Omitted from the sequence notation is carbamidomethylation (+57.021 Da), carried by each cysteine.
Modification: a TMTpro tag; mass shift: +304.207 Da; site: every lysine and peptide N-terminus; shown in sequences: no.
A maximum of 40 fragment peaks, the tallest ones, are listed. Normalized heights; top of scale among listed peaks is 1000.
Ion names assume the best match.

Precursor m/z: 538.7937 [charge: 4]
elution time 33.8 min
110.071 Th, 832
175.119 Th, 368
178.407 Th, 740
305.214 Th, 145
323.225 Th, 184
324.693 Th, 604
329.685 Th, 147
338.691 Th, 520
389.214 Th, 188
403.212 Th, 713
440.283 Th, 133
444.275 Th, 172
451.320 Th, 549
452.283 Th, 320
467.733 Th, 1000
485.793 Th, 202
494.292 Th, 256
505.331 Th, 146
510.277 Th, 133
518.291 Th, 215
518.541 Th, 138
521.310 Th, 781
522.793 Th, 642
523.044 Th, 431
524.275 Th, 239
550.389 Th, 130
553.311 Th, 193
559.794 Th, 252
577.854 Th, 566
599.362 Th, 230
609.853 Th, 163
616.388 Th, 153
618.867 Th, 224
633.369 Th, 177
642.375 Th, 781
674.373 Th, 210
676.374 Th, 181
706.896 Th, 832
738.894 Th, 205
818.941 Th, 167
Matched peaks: 175.12 y1 +R | 616.39 y5 | 444.28 y8++ +ATV | 553.31 y10++ +AM(+15.99) | 609.85 y11++ +I | 674.37 y12++ +E | 738.89 y13++ +E | 452.28 b1 +F | 676.37 b3 +SH | 338.69 b3++ | 403.21 b4++ +E | 467.73 b5++ +E | 524.28 b6++ +I | 559.79 b7++ +A | 599.36 y5-NH3 | 521.31 y10-CH4SO++ | 577.85 y11-CH4SO++ | 642.38 y12-CH4SO++ | 706.90 y13-CH4SO++ | 329.69 b3-H2O++ | 522.79 prec-CH4SO++++ | 110.07 immonium H | 305.21 whole tag | 523.04 prec-CH4SO++++ isotope
Rank 1: FSHEEIAM(+15.99)ATVTALRR (secure)
Modified residues: oxidation on M8
Chemical formula: C87[13C]7H155N25[15N]2O28S
Calculated mass: 2151.1431 Da
Error: +1.2 ppm
Backbone bonds with an ion: 9 of 15
Protein's organism: Homo sapiens
Measured neutral mass: 2151.146 Da

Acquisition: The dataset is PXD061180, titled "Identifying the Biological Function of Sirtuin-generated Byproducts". The sample derives from Homo sapiens. The sample: strain: HCT116; material: cell lysate; extract: soluble fraction after 48-58 °C heat gradient; multiplexed treatments: water control, O-acetyl-ADP-ribose, ADP-ribose, nicotinamide, NAD, AMP (1 mM each). Enzymatic digestion was performed using trypsin. Which instrument and fragmentation? Orbitrap Fusion Lumos and HCD.